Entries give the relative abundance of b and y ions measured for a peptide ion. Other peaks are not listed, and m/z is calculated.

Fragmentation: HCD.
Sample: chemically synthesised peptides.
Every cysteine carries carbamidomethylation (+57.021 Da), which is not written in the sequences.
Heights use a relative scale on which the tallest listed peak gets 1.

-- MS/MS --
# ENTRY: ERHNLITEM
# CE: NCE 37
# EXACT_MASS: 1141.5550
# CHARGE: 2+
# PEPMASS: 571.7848
m/z,Rel. Int.,label
150.058,0.30,y1+
269.130,0.75,b4++
279.101,0.05,y2+
286.151,0.11,b2+
325.672,0.69,b5++
380.149,0.06,y3+
382.214,0.08,b6++
423.210,0.14,b3+
432.738,0.04,b7++
497.259,0.04,b8++
537.253,0.61,b4+
650.337,1.00,b5+
763.421,0.40,b6+
864.469,0.09,b7+
993.511,0.09,b8+

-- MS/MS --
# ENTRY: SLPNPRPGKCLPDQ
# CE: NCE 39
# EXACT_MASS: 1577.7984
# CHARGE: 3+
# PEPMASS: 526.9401
m/z,Rel. Int.,label
147.076,0.68,y1+
201.123,0.29,b2+
262.103,0.45,y2+
359.156,1.00,y3+
472.240,0.10,y4+
554.290,0.04,b10++
584.301,0.27,y10++
641.322,0.12,y11++
689.848,0.16,y12++
914.440,0.10,y8+
1167.594,0.14,y10+
1281.637,0.03,y11+

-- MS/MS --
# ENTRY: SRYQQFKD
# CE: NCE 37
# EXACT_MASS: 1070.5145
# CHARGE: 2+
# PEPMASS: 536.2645
m/z,Rel. Int.,label
134.045,0.02,y1+
244.140,0.17,b2+
262.140,0.27,y2+
268.135,0.14,b4++
332.164,0.04,b5++
407.204,0.12,b3+
409.208,0.06,y3+
535.262,0.59,b4+
663.321,1.00,b5+
810.389,0.51,b6+

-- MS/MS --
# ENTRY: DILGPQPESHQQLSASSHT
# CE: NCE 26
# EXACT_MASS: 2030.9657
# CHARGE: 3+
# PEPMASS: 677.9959
m/z,Rel. Int.,label
229.118,0.51,b2+
257.124,0.03,y2+
342.202,0.15,b3+
344.156,0.02,y3+
399.224,0.11,b4+
431.188,0.03,y4+
502.226,0.02,y5+
589.258,0.07,y6+
591.779,0.04,y11++
624.335,0.02,b6+
702.342,0.03,y7+
704.826,0.62,y13++
768.856,0.03,y14++
817.382,0.49,y15++
830.400,0.02,y8+
845.893,1.00,y16++
902.435,0.34,y17++
958.459,0.01,y9+

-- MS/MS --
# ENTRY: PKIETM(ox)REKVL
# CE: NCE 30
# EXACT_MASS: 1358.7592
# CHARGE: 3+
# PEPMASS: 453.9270
m/z,Rel. Int.,label
132.102,0.54,y1+
226.155,0.64,b2+
231.170,0.24,y2+
339.239,0.20,b3+
359.265,0.03,y3+
396.226,0.02,y6++
446.750,0.14,y7++
468.282,0.05,b4+
501.258,0.06,b8++
511.271,0.30,y8++
565.305,0.59,b9++
567.813,0.97,y9++
569.329,0.07,b5+
614.840,0.32,b10++
631.860,1.00,y10++
644.409,0.02,y5+
892.492,0.13,y7+
1021.535,0.13,y8+
1134.619,0.03,y9+

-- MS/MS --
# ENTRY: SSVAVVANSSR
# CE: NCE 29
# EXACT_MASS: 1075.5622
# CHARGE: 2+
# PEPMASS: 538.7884
m/z,Rel. Int.,label
175.071,0.12,b2+
175.119,0.23,y1+
262.151,0.10,y2+
274.140,0.27,b3+
345.177,0.47,b4+
349.183,0.03,y3+
366.704,0.04,y7++
444.245,0.19,b5+
451.756,0.13,y9++
463.226,0.19,y4+
495.272,0.16,y10++
534.263,0.60,y5+
543.314,0.04,b6+
614.351,0.02,b7+
633.331,1.00,y6+
732.400,0.56,y7+
803.437,0.62,y8+
902.505,0.10,y9+

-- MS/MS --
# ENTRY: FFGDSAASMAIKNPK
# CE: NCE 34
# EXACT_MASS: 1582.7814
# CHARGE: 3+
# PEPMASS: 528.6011
m/z,Rel. Int.,label
147.113,0.13,y1+
244.166,0.52,y2+
295.144,0.24,b2+
335.716,0.05,y6++
352.166,0.02,b3+
358.208,0.47,y3+
401.236,0.05,y7++
444.752,0.19,y8++
467.193,0.01,b4+
480.271,0.23,y9++
486.303,0.44,y4+
515.789,0.17,y10++
559.305,0.36,y11++
599.388,0.36,y5+
616.819,0.12,y12++
625.262,0.02,b6+
645.330,1.00,y13++
670.425,0.66,y6+
696.299,0.01,b7+
718.864,0.28,y14++
801.465,0.41,y7+
888.497,0.84,y8+
959.534,0.57,y9+
1030.571,0.13,y10+
1117.603,0.06,y11+
1289.652,0.01,y13+

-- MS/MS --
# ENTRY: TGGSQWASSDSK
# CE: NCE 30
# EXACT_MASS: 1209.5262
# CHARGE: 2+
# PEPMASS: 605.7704
m/z,Rel. Int.,label
147.113,0.06,y1+
159.076,0.35,b2+
216.098,0.28,b3+
234.145,0.38,y2+
303.130,0.12,b4+
349.172,0.08,y3+
431.188,0.14,b5+
436.204,0.20,y4+
454.709,0.03,y8++
498.225,0.02,y9++
523.236,0.56,y5+
555.247,0.03,y11++
594.273,0.89,y6+
617.268,0.08,b6+
688.305,0.06,b7+
775.337,0.01,b8+
780.352,1.00,y7+
908.411,0.22,y8+
995.443,0.14,y9+
1052.464,0.24,y10+
1109.486,0.12,y11+

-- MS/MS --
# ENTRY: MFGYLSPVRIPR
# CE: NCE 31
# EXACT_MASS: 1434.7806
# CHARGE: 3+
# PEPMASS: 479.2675
m/z,Rel. Int.,label
175.119,0.02,y1+
272.172,0.02,y2+
279.116,0.04,b2+
336.138,0.02,b3+
369.243,0.01,y6++
412.759,0.05,y7++
469.301,0.09,y8++
550.832,0.08,y9++
579.343,1.00,y10++
652.877,0.52,y11++

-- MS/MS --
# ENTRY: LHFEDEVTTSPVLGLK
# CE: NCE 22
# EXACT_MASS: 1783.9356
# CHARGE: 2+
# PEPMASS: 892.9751
m/z,Rel. Int.,label
147.113,0.08,y1+
251.150,0.78,b2+
317.218,0.15,y3+
398.219,0.18,b3+
430.302,0.08,y4+
527.261,0.13,b4+
626.424,0.15,y6+
642.288,0.12,b5+
713.456,0.16,y7+
771.331,0.20,b6+
814.503,0.24,y8+
836.433,0.35,y15++
870.399,0.51,b7+
915.551,0.54,y9+
971.447,0.09,b8+
1014.619,0.19,y10+
1072.495,0.08,b9+
1143.662,0.13,y11+
1159.527,0.14,b10+
1258.689,0.18,y12+
1387.731,0.18,y13+
1468.732,0.12,b13+
1534.800,1.00,y14+